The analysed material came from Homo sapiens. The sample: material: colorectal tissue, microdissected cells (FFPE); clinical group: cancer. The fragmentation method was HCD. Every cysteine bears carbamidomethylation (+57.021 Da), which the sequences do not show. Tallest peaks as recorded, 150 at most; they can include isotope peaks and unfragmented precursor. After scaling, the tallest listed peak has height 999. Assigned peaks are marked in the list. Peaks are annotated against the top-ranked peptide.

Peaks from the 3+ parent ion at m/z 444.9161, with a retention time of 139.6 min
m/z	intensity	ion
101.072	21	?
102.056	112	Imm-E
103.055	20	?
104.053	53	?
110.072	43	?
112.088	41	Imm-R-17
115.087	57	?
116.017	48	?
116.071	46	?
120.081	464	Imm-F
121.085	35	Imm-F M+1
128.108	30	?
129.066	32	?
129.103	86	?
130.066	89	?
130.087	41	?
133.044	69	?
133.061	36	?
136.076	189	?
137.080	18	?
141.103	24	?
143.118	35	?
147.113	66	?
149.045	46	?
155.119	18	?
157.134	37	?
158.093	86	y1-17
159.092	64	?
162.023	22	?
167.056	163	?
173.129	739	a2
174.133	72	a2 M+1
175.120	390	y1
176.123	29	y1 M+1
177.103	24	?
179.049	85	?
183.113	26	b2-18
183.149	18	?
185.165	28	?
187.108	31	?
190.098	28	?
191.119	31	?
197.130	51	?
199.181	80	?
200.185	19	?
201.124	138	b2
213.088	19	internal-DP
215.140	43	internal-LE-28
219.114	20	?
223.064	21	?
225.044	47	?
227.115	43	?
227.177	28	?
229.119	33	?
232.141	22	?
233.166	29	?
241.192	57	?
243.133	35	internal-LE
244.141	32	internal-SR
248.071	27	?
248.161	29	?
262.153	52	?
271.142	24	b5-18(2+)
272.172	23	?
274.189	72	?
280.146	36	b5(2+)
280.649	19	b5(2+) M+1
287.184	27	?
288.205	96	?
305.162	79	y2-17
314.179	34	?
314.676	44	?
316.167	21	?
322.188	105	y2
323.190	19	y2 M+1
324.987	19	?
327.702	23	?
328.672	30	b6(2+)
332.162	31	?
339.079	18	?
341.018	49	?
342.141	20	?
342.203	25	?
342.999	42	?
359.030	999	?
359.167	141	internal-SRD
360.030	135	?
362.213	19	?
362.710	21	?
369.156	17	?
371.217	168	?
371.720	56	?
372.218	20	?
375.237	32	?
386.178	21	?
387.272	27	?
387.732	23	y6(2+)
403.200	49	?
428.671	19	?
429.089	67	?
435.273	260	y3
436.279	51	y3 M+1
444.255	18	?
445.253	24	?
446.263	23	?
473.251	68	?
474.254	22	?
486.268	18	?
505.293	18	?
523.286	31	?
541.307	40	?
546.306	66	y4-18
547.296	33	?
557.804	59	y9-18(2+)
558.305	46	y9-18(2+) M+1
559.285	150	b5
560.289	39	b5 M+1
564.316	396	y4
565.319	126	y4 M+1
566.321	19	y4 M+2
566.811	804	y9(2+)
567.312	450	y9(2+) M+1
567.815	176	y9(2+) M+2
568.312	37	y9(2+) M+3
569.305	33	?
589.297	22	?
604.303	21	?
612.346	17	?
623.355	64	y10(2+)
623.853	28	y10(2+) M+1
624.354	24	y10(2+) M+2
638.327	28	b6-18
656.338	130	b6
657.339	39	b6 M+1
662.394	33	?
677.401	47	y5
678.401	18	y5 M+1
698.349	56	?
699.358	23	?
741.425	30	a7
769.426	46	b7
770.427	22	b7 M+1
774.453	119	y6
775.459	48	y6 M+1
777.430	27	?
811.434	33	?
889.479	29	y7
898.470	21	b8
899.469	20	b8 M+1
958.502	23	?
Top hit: SLSRDPLELFR
Confidence: confident
Calculated monoisotopic mass: 1331.7197 Da
Cleavages seen: 9 of 10
Source protein: 26S proteasome non-ATPase regulatory subunit 5 (PSMD5, Q16401)
Protein positions: 390-400
Protein's organism: Homo sapiens